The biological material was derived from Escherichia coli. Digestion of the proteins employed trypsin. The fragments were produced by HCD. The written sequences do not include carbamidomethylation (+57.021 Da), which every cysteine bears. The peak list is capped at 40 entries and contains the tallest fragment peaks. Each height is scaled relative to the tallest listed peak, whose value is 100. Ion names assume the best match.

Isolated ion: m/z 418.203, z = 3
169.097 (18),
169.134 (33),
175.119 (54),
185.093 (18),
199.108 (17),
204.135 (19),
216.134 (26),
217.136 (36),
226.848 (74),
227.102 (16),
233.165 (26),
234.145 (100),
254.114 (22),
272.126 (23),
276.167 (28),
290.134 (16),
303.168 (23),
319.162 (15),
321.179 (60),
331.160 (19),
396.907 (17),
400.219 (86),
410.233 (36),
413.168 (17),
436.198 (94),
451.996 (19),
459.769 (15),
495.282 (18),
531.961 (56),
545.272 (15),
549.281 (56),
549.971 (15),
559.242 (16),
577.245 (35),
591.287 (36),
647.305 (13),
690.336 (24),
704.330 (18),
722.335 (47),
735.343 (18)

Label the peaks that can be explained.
{"y1 +R": 175.119, "y2 +T": 276.167, "y3 +C": 436.198, "y4 +L": 549.281, "y6 +GE": 735.343, "y9++ +KPE": 545.272, "b6": 704.330, "PEGE internal": 413.168}

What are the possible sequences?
{"YKPEGELCTR": "confident"}

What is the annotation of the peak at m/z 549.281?
m/z 549.281 is identified as y4, representing the last 4 residues (LCTR), charge 1+.